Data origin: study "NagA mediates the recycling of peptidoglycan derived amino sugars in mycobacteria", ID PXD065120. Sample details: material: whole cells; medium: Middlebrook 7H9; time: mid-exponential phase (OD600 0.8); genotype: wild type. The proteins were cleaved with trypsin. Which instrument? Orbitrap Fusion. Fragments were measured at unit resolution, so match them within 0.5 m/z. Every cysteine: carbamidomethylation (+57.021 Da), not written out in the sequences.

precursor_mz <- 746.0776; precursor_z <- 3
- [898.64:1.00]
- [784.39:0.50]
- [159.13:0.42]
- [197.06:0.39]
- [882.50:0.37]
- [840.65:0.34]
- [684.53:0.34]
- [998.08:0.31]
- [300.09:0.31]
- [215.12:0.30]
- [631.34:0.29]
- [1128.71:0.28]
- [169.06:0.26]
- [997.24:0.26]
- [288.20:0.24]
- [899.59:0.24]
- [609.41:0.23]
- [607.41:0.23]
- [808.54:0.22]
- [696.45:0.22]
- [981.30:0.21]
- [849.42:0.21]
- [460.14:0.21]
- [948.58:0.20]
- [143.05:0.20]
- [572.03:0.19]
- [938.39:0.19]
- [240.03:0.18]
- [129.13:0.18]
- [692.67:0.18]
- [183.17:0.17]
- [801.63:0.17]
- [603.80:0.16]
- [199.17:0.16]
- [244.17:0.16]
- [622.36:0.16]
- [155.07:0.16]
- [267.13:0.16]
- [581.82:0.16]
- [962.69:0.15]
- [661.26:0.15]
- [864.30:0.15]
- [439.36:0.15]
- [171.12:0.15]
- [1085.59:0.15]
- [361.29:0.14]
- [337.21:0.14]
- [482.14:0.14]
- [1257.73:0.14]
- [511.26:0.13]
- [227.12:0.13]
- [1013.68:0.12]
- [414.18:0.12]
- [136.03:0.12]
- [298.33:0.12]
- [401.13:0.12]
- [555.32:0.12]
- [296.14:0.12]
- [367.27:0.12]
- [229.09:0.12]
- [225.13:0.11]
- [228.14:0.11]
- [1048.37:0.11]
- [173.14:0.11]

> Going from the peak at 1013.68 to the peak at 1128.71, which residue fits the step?
The gap amounts to 115.03; the matching residue is aspartate (D) at residue mass 115.03.

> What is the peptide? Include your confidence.
AATPVVEALQKDDPGITLELR 99%

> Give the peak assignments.
288.20 = y2 | 631.34 = y5 | 801.63 = y7 | 898.64 = y8 | 1013.68 = y9 | 1128.71 = y10 | 849.42 = y15^2+ | 948.58 = y17^2+ | 997.24 = y18^2+ | 143.05 = b2 | 244.17 = b3 | 555.32 = b11^2+ | 840.65 = y15-18^2+ | 899.59 = y8 isotope